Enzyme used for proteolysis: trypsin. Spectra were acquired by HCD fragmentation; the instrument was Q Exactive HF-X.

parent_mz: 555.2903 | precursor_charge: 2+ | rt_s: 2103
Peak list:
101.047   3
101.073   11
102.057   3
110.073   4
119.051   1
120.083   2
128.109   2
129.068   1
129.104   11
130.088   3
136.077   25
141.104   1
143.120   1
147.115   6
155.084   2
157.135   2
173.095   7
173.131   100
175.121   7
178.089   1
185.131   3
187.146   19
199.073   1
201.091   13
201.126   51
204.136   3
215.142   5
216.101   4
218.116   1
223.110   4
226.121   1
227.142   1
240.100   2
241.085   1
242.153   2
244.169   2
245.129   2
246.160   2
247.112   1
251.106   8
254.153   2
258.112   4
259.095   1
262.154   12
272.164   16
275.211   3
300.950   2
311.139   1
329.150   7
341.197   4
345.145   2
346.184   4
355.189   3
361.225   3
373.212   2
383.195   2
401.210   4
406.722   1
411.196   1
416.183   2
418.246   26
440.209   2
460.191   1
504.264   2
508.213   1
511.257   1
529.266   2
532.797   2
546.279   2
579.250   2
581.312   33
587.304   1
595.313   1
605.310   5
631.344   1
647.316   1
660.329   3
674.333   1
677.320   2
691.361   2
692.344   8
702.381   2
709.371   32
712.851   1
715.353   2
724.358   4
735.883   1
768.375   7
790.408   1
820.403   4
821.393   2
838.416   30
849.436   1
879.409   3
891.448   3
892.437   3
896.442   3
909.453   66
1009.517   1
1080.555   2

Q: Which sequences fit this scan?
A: SLAEQYGVSR
Estimated confidence: 99%
Competing matches: n/a

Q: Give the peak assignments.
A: y1 at 175.121, y2 at 262.154, y3 at 361.225, y4 at 418.246, y5 at 581.312, y6 at 709.371, y6++ at 355.189, y7 at 838.416, y8 at 909.453, b2 at 201.126, b3 at 272.164, b4 at 401.210, b5 at 529.266, y2-NH3 at 245.129, y6-H2O at 691.361, y6-NH3 at 692.344, y6-H2O++ at 346.184, y7-H2O at 820.403, y7-NH3 at 821.393, y7-NH3++ at 411.196, y8-H2O at 891.448, b3-H2O at 254.153, b4-H2O at 383.195, b5-H2O at 511.257, a2 at 173.131, a3 at 244.169, a4 at 373.212, p-H2O++ at 546.279, internal LA-CO at 157.135, internal AE-CO at 173.095, internal LA at 185.131, internal AE at 201.091, internal EQ-H2O at 240.100, internal EQ at 258.112, internal AEQ-H2O at 311.139, internal AEQ at 329.150, imm. Q at 101.073, imm. E at 102.057, imm. Y at 136.077